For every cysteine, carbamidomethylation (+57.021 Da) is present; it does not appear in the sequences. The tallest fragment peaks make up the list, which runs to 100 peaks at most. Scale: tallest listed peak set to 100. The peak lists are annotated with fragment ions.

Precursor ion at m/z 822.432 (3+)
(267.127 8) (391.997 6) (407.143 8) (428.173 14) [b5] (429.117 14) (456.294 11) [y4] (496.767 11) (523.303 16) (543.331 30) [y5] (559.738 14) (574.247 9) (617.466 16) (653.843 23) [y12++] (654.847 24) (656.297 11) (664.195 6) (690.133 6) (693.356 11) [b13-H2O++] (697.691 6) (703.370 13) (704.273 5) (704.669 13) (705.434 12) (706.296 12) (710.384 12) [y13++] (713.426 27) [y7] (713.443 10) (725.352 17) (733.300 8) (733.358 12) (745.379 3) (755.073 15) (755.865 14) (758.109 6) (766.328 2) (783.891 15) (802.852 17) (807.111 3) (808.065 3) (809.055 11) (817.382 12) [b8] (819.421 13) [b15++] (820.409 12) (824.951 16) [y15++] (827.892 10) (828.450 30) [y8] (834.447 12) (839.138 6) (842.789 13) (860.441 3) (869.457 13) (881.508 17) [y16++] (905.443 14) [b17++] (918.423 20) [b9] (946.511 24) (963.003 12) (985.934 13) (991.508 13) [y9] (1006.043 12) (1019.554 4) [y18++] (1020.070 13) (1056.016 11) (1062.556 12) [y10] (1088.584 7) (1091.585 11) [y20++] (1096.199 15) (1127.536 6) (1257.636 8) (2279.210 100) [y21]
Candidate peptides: {"ADPGSFELTKLPFAYDGLSPALR": 0.99}
PTMs: none; Intensity explained: 42%; Backbone bonds with an ion: 15 of 22; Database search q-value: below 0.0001; Taxon: Flavobacterium johnsoniae; Residues the ladder does not order: A1-D2, G4-S5, F6-E7, P12-F13, P20-R23

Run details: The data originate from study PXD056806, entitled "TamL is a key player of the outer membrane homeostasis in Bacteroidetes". Sample source (organism): Flavobacterium johnsoniae. The sample was digested using trypsin. The instrument used was timsTOF Pro.